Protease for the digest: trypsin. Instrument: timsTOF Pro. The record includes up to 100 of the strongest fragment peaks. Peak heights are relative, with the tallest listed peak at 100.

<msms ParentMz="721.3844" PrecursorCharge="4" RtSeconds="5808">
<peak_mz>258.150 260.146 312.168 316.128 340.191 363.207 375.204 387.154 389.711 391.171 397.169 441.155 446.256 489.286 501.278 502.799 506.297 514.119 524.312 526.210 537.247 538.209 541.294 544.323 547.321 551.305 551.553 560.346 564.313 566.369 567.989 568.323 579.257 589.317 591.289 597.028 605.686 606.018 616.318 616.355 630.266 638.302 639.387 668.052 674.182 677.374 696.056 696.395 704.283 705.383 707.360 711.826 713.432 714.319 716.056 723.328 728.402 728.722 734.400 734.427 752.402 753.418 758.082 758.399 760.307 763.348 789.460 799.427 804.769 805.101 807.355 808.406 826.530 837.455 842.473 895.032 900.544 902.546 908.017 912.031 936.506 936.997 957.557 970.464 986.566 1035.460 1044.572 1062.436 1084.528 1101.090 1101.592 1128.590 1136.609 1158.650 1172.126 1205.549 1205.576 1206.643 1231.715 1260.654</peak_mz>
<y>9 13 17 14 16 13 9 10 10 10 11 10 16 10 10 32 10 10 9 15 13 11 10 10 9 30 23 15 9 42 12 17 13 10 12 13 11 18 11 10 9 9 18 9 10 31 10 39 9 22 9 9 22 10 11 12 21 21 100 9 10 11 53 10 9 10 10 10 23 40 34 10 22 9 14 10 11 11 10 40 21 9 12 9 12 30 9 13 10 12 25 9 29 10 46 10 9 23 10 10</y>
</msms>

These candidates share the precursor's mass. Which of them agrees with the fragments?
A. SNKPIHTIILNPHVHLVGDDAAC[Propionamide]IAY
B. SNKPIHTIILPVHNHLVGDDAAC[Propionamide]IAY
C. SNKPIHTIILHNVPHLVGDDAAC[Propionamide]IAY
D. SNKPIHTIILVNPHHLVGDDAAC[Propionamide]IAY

SNKPIHTIILNPHVHLVGDDAAC[Propionamide]IAY (A). For the b and y ions, the match counts are 18 for A, 15 for B, 16 for C and 15 for D.

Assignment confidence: 99%
Ion assignments:
734.400	b20(3+)
758.082	b21(3+)
1172.126	b22(2+)
502.799	b9(2+)
677.374	b6
1136.609	b21(2+)
1101.592	b20(2+)+i
606.018	b16(3+)+i
568.323	b15(3+)+i
312.168	b3-H2O
446.256	b8(2+)
842.473	b15-H2O(2+)
260.146	b7(3+)
1101.090	b20(2+)
957.557	b17(2+)
986.566	b9-H2O
567.989	b15(3+)
605.686	b16(3+)
908.017	b16(2+)
489.286	b13(3+)
389.711	b7(2+)
387.154	internal VGDD
616.355	b11(2+)
1231.715	b11
696.056	b19(3+)